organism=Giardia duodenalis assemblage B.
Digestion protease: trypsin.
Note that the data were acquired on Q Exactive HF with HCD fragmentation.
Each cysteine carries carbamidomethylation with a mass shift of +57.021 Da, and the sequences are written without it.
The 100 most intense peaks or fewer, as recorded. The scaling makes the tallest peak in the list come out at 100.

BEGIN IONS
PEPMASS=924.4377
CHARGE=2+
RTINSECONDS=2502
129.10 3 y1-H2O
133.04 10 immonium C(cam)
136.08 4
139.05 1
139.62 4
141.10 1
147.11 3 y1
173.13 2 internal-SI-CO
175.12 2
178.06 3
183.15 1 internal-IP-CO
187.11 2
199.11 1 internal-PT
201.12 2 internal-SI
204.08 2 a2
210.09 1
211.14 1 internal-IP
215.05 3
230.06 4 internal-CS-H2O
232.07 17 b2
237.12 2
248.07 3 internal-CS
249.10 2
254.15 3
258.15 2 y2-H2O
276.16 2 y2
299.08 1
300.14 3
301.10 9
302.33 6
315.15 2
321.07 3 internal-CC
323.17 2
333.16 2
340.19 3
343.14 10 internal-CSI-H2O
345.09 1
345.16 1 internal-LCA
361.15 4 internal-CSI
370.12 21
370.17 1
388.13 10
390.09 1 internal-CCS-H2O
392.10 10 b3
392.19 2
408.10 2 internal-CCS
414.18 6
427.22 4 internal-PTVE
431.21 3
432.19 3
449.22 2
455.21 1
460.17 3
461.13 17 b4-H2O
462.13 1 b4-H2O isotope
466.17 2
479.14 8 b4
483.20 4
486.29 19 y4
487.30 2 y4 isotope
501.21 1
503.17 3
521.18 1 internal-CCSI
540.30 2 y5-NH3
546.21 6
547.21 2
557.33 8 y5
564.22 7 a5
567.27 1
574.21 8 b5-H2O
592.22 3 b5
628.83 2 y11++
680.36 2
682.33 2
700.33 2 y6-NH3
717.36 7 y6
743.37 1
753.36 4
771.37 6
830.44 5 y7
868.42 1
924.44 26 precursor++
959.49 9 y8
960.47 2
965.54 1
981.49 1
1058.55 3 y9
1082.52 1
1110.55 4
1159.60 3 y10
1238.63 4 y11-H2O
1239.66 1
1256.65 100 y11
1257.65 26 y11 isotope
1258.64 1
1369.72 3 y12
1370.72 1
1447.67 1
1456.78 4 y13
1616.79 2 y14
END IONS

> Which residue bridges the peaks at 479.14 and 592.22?
The observed gap, 113.08, agrees with the residue mass of leucine or isoleucine (L/I), 113.08.

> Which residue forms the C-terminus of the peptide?
That is lysine (K).

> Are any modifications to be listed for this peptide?
None to report.

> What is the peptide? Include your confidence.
{"ACCSIPTVELCAPLEK": "confident"}

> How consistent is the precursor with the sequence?
Calculated m/z: 924.4386; error: -1.0 ppm.

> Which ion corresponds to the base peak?
Peak at m/z 1256.65, assigned y11: the last 11 residues (PTVELCAPLEK), charge 1+.

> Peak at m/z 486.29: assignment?
m/z 486.29 is due to y4, that is, the last 4 residues (PLEK), charge 1+.

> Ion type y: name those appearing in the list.
y1, y2, y4, y5, y6, y7, y8, y9, y10, y11, y12, y13 and y14.